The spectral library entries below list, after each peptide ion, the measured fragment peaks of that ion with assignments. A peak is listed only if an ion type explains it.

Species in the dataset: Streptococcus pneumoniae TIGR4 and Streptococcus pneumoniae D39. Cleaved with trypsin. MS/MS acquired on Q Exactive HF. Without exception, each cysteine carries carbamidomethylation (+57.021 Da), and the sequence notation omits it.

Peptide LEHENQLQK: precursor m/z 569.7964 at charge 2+
86.097 -> 100 <L/I immonium>
101.071 -> 36 <Q immonium>
102.055 -> 14 <E immonium>
110.072 -> 100 <H immonium>
129.103 -> 68 <y1-H2O+>
130.086 -> 44 <y1-NH3+>
147.113 -> 69 <y1+>
215.140 -> 51 <a2+>
242.152 -> 13 <int QL>
243.112 -> 10 <int NQ>
249.099 -> 25 <int EH-H2O>
257.161 -> 32 <y2-H2O+>
258.144 -> 62 <y2-NH3+>
267.107 -> 40 <int EH>
275.172 -> 26 <y2+>
354.143 -> 11 <int ENQ-H2O>
372.152 -> 11 <int ENQ>
380.191 -> 30 <b3+>
388.258 -> 13 <y3+>
440.223 -> 11 <y7-NH3++>
448.733 -> 96 <y7++>
499.285 -> 12 <y4-NH3+>
504.248 -> 9 <y8-H2O++>
605.258 -> 10 <b5-H2O+>
630.360 -> 23 <y5+>
733.319 -> 16 <b6-H2O+>
751.349 -> 44 <b6+>
759.392 -> 37 <y6+>
896.470 -> 15 <y7+>
Chance of being right: 99%

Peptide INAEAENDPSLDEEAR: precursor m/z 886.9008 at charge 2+
175.119 -> 8 <y1+>
211.106 -> 6 <b2-NH3+>
228.134 -> 24 <b2+>
246.156 -> 9 <y2+>
272.122 -> 4 <int AEA>
299.169 -> 14 <b3+>
386.165 -> 7 <int NAEA>
504.237 -> 17 <y4+>
916.437 -> 100 <y8+>
1031.454 -> 7 <y9+>
1145.486 -> 9 <y10+>
1274.521 -> 10 <y11+>
1345.575 -> 14 <y12+>
Chance of being right: 99%

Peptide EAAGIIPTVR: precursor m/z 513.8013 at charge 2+
86.097 -> 100 <L/I immonium>
102.055 -> 13 <a1+>
173.092 -> 47 <a2+>
175.119 -> 46 <y1+>
201.091 -> 42 <b2+>
242.150 -> 19 <int AGI>
254.114 -> 29 <b3-H2O+>
311.137 -> 40 <b4-H2O+>
424.215 -> 11 <b5-H2O+>
454.273 -> 9 <y4-H2O+>
455.265 -> 31 <y4-NH3+>
585.370 -> 77 <y5+>
698.450 -> 10 <y6+>
755.472 -> 29 <y7+>
826.505 -> 23 <y8+>
Chance of being right: 99%